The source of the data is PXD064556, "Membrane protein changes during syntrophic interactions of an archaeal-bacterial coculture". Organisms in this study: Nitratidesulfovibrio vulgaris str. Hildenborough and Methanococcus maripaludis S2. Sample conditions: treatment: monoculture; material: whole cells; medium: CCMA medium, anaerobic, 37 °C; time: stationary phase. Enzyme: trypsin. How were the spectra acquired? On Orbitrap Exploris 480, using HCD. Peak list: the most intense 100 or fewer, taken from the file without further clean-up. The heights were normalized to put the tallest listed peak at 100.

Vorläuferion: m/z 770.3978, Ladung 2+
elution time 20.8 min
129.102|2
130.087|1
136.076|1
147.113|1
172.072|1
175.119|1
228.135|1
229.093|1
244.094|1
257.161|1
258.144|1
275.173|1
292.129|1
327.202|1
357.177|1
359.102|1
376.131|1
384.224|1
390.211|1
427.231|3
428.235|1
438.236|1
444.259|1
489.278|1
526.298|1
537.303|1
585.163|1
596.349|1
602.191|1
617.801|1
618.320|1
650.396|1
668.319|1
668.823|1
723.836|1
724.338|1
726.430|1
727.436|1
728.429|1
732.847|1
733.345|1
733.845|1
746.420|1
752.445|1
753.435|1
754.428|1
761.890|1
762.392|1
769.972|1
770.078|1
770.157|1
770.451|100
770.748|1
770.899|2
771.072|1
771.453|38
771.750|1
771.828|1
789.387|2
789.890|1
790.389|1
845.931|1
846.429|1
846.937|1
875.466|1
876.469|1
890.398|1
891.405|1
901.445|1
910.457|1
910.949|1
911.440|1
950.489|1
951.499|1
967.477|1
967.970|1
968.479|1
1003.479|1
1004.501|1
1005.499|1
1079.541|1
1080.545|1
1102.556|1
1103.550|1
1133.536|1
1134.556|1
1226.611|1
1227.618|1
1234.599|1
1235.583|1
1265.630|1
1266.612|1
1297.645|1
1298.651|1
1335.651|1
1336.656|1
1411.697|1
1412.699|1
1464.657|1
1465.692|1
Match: KNAFENADIVYQK (prob. 0.99)
Mods: none | Elemental formula: C69H106N18O22 | Precursor error: +5.3 ppm | Source protein: Archaeal Rqc2 homolog aRqcH (rqcH, Q6LYG3) | Residues the ladder does not order: N6-D8
Ions assigned:
129.10,y1-H2O+
130.09,y1-NH3+
136.08,imm Y
147.11,y1+
257.16,y2-H2O+
258.14,y2-NH3+
275.17,y2+
438.24,y3+
537.30,y4+
650.40,y5+
761.89,precursor-NH3++
762.39,precursor-NH3++ isotope
890.40,b8+
891.41,b8+ isotope
950.49,y8+
951.50,y8+ isotope
1003.48,b9+
1079.54,y9+
1080.55,y9+ isotope
1102.56,b10+
1103.55,b10+ isotope
1226.61,y10+
1227.62,y10+ isotope
1265.63,b11+
1297.65,y11+
1298.65,y11+ isotope
1411.70,y12+
1412.70,y12+ isotope
Likely co-fragmented peptide: NGGM(+15.99)NEIIETTEEEKEVSQR (3+), giving b2+ 172.07, y1+ 175.12, b3+ 229.09, b4+ 376.13, y3+ 390.21, y4+ 489.28, y5+ 618.32, y6+ 746.42, y7+ 875.47, y8+ 1004.50, y10+ 1234.60